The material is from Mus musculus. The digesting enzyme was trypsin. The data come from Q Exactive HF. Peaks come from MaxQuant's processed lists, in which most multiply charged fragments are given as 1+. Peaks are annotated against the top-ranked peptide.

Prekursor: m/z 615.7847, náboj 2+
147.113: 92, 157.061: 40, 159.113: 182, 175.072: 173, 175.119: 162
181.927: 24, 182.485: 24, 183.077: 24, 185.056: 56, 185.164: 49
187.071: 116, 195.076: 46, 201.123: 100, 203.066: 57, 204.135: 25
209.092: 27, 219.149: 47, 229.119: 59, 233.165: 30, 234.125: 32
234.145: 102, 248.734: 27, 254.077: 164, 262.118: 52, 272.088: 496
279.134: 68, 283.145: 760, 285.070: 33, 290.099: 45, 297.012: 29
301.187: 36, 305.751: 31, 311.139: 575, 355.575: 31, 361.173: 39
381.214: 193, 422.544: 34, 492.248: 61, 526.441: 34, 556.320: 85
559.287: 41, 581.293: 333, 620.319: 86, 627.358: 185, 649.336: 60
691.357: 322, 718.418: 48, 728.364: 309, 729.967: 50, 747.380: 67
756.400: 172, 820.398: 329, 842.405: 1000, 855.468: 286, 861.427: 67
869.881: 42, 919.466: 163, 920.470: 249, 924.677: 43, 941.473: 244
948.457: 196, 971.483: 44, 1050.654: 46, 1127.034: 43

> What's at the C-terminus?
Lysine, symbol K.

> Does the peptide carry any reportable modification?
No, nothing to report.

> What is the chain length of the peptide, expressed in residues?
Residues: 11.

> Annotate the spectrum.
* 842.405 = y(7)
* 272.088 = b(3)-H2O
* 581.293 = y(5)
* 728.364 = y(6)
* 941.473 = y(8)
* 381.214 = y(3)
* 175.072 = a(2)
* 234.145 = y(2)
* 147.113 = y(1)
* 492.248 = y(4)-H2O
* 203.066 = b(2)
* 185.056 = b(2)-H2O
* 290.099 = b(3)

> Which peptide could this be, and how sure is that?
DSSVNFAEFSK
Match probability: 0.99

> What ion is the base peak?
m/z 842.405 is assigned as y(7), that is, the last 7 residues (NFAEFSK), charge 1+.